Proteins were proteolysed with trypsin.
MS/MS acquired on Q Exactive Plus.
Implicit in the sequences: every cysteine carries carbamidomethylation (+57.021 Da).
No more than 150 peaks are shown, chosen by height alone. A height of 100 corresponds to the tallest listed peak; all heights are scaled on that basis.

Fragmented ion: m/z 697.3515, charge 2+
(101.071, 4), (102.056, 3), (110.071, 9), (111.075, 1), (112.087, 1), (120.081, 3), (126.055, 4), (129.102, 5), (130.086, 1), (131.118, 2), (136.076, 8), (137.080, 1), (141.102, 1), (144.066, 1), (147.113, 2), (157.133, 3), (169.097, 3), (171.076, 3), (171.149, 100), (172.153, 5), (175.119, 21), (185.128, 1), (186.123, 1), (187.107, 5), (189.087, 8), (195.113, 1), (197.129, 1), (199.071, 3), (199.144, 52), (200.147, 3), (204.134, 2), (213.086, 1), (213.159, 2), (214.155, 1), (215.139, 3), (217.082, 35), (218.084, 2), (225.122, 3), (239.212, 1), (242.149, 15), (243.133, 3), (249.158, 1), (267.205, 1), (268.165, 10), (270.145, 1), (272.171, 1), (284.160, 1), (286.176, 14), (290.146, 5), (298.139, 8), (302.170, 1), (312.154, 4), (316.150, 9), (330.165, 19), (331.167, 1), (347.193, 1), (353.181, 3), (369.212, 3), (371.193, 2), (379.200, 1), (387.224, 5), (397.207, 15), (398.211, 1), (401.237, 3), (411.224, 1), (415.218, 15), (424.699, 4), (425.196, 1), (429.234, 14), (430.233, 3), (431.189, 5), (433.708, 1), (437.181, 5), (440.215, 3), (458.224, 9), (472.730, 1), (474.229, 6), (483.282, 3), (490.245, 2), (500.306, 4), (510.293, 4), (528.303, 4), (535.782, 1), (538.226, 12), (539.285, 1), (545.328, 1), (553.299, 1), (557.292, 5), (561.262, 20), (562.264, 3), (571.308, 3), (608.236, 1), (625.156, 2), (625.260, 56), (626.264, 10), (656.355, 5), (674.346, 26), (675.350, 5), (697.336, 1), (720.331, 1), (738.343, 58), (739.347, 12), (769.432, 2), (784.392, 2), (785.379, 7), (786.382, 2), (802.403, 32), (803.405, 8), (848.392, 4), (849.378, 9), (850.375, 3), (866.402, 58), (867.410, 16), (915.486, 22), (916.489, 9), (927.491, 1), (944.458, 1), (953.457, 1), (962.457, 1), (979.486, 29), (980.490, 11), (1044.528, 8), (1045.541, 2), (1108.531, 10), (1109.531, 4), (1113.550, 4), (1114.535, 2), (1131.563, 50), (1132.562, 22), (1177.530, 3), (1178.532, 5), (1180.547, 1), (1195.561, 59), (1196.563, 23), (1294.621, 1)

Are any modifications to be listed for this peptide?
Yes, it bears oxidation on M10.

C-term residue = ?
Arginine, symbol R.

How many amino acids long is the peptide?
Residue count: 12.

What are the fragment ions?
* 175.119 = y1
* 290.146 = y2
* 437.181 = y3
* 538.226 = y4
* 625.260 = y5
* 738.343 = y6
* 866.402 = y7
* 433.708 = y7^2+
* 979.486 = y8
* 490.245 = y8^2+
* 1108.531 = y9
* 1195.561 = y10
* 1294.621 = y11
* 199.144 = b2
* 286.176 = b3
* 415.218 = b4
* 528.303 = b5
* 656.355 = b6
* 474.229 = y4-CH4SO
* 561.262 = y5-CH4SO
* 608.236 = y5-NH3
* 674.346 = y6-CH4SO
* 720.331 = y6-H2O
* 802.403 = y7-CH4SO
* 848.392 = y7-H2O
* 849.378 = y7-NH3
* 424.699 = y7-H2O^2+
* 915.486 = y8-CH4SO
* 962.457 = y8-NH3
* 1044.528 = y9-CH4SO
* 1131.563 = y10-CH4SO
* 1178.532 = y10-NH3
* 268.165 = b3-H2O
* 397.207 = b4-H2O
* 510.293 = b5-H2O
* 171.149 = a2
* 387.224 = a4
* 500.306 = a5
* 169.097 = VS-H2O internal
* 171.076 = ST-H2O internal
* 187.107 = VS internal
* 189.087 = ST internal
* 199.071 = SE-H2O internal
* 214.155 = LQ-CO internal
* 215.139 = EL-CO internal
* 217.082 = SE internal
* 225.122 = EL-H2O internal
* 242.149 = LQ internal
* 243.133 = EL internal
* 284.160 = LST-H2O internal
* 298.139 = VSE-H2O internal
* 302.170 = LST internal
* 312.154 = SEL-H2O internal
* 316.150 = VSE internal
* 330.165 = SEL internal
* 353.181 = ELQ-H2O internal
* 371.193 = ELQ internal
* 429.234 = VSEL internal
* 458.224 = SELQ internal
* 101.071 = Imm-Q
* 102.056 = Imm-E
* 112.087 = Imm-R-NH3
* 172.153 = a2 13C
* 200.147 = b2 13C
* 218.084 = SE internal 13C
* 331.167 = SEL internal 13C
* 398.211 = b4-H2O 13C
* 430.233 = VSEL internal 13C
* 562.264 = y5-CH4SO 13C
* 626.264 = y5 13C
* 675.350 = y6-CH4SO 13C
* 739.347 = y6 13C
* 803.405 = y7-CH4SO 13C
* 850.375 = y7-NH3 13C
* 867.410 = y7 13C
* 916.489 = y8-CH4SO 13C
* 980.490 = y8 13C
* 1109.531 = y9 13C
* 1132.562 = y10-CH4SO 13C
* 1196.563 = y10 13C

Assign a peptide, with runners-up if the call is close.
VVSELQLSTM[+15.9949]DR
Posterior probability: 99%
Alternatives: none

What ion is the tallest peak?
Peak m/z 171.149 -> a2: the first 2 residues (VV), charge 1+, minus CO.

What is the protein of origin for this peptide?
AAEL014430-PA (AaeL_AAEL014430, Q16GC2), residues 206 to 217.